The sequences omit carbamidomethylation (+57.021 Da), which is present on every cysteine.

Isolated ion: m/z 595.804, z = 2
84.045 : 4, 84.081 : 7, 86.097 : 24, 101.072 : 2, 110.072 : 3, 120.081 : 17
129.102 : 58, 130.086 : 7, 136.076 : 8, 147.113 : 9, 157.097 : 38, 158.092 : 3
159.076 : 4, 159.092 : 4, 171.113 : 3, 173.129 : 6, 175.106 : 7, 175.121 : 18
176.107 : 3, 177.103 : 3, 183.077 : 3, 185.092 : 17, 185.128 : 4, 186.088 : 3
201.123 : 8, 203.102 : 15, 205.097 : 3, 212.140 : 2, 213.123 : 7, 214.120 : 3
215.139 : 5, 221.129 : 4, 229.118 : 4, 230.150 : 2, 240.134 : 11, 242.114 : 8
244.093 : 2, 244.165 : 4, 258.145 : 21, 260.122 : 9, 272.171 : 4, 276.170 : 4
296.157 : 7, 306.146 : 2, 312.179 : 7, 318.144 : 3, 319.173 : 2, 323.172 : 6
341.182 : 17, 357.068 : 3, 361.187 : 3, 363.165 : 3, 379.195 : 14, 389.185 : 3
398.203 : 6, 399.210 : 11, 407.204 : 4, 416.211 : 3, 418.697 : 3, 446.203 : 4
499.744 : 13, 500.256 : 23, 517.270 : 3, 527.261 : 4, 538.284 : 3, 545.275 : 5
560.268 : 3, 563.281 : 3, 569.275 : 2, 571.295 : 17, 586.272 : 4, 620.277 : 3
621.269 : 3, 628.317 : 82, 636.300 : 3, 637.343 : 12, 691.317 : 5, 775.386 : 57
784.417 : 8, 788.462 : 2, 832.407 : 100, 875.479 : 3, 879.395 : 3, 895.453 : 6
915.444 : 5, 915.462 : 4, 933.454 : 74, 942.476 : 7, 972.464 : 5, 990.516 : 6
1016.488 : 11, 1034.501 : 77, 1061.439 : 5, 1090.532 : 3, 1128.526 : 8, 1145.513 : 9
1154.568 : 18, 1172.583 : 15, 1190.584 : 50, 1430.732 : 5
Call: GVTTGFGATSHR
Confidence: firm
Formula: C50H79N17O17; Calculated monoisotopic mass: 1189.5840 Da; Order taken from the database: G1-V2
Assigned peaks:
m/z 110.07: immonium H
m/z 120.08: immonium F
m/z 129.10: a2
m/z 157.10: b2
m/z 158.09: y1-NH3
m/z 159.08: int. TG
m/z 173.13: int. VT-CO
m/z 175.11: int. TT-CO
m/z 175.12: y1
m/z 177.10: int. GF-CO
m/z 185.09: int. TT-H2O
m/z 201.12: int. VT
m/z 203.10: int. TT
m/z 205.10: int. GF
m/z 230.15: a3
m/z 240.13: b3-H2O
m/z 242.11: int. TTG-H2O
m/z 258.15: b3
m/z 260.12: int. TTG
m/z 306.15: y6-NH3 2+
m/z 312.18: y2
m/z 341.18: b4-H2O
m/z 363.17: int. TGFG
m/z 379.20: y7-H2O 2+
m/z 398.20: b5-H2O
m/z 399.21: y3
m/z 416.21: b5
m/z 499.74: b11-H2O 2+
m/z 500.26: y4
m/z 545.28: b6-H2O
m/z 563.28: b6
m/z 571.30: y5
m/z 628.32: y6
m/z 775.39: y7
m/z 832.41: y8
m/z 915.44: y9-H2O
m/z 933.45: y9
m/z 1016.49: b11
m/z 1034.50: y10
m/z 1190.58: precursor

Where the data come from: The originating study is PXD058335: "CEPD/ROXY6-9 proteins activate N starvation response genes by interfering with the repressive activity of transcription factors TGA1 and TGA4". Organism(s): Arabidopsis thaliana. Roots labeled with 150 µM biotin for 1 h; streptavidin bead enrichment of biotinylated proteins, SDS-PAGE in-gel trypsin digest, C18 StageTip cleanup; nanoLC-MS/MS on Q Exactive HF, DDA top10 HCD. Recorded for this sample: strain: Col-0; material: root; treatment: biotin 150 µM, 1 h; extract: streptavidin pull-down of biotinylated proteins. Digestion was done with trypsin. Acquisition instrument: Q Exactive HF. Fragment m/z values are singly charged equivalents where a charge could be assigned, and as recorded otherwise.